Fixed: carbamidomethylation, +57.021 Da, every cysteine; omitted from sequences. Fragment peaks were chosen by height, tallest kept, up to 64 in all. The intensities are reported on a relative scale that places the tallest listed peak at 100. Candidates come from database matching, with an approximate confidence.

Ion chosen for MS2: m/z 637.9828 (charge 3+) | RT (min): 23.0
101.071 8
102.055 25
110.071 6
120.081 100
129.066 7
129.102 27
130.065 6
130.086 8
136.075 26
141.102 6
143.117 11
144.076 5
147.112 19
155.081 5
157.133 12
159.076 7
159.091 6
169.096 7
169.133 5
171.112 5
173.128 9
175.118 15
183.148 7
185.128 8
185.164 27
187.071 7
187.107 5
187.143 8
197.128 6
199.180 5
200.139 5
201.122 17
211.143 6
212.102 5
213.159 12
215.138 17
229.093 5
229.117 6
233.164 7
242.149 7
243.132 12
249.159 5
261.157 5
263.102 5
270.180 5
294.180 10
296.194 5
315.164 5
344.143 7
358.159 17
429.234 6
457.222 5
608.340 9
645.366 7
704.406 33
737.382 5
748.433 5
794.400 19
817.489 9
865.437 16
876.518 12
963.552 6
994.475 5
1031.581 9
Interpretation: VLGALDDSFEAGESNLFK
Est. probability: 0.99
Monoisotopic mass: 1910.9262 Da | Error: +0.2 ppm | Order not shown by the fragments: V1-L2, A4-F9, N15-L16
Peak assignments: 147.112 y1; 294.180 y2; 261.157 y4(2+); 608.340 y5; 737.382 y6; 794.400 y7; 865.437 y8; 994.475 y9; 213.159 b2; 270.180 b3; 129.102 y1-18; 130.086 y1-17; 185.164 a2; 242.149 internal-LGA; 315.164 internal-SNL; 344.143 internal-LDD; 102.055 immonium E; 120.081 immonium F

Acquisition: Peptides were produced with trypsin as the protease. Instrument: Q Exactive HF; fragmentation: HCD.